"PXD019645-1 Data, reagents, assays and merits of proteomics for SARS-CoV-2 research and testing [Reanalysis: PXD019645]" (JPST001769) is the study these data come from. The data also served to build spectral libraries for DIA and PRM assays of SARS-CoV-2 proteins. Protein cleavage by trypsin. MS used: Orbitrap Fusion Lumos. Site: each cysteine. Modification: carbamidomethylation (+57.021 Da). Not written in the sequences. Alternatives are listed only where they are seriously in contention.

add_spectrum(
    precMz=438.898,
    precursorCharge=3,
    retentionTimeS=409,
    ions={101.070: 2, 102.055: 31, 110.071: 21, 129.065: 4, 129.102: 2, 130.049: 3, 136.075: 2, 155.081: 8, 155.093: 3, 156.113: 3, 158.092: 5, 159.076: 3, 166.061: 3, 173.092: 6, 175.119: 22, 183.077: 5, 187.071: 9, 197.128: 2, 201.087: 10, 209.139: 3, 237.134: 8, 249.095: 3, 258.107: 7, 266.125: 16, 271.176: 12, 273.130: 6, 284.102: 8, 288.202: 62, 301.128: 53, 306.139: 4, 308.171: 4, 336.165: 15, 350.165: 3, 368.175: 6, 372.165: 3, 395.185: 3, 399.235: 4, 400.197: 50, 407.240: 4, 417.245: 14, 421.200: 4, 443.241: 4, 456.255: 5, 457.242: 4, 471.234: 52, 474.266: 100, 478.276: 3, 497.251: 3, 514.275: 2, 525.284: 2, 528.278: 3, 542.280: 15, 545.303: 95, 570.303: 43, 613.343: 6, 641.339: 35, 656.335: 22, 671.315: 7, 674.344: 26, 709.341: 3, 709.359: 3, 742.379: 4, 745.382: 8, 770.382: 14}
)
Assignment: YHVAVAEAGELR (very strong)
Modified residues: none | Molecular formula: C58H91N17O18 | Monoisotopic mass: 1313.6728 Da | Intensity explained: 85% | Measured neutral mass: 1313.672 Da | Residues the ladder does not order: Y1-H2
Explained peaks: 101.070 = internal-AG-CO; 102.055 = imm E; 110.071 = imm H; 129.065 = internal-AG; 136.075 = imm Y; 158.092 = y1-NH3+; 159.076 = internal-GE-CO; 173.092 = internal-AE-CO; 175.119 = y1+; 183.077 = internal-AE-H2O; 187.071 = internal-GE; 201.087 = internal-AE; 209.139 = internal-HV-CO; 237.134 = internal-HV; 258.107 = internal-EAG; 271.176 = y2-NH3+; 288.202 = y2+; 301.128 = b2+; 308.171 = internal-HVA; 399.235 = y3-H2O+; 400.197 = b3+; 407.240 = internal-HVAV; 417.245 = y3+; 443.241 = a4+; 456.255 = y4-H2O+; 457.242 = y4-NH3+; 471.234 = b4+; 474.266 = y4+; 528.278 = y5-NH3+; 545.303 = y5+; 570.303 = b5+; 613.343 = a6+; 641.339 = b6+; 656.335 = y6-H2O+; 674.344 = y6+; 745.382 = y7+; 770.382 = b7+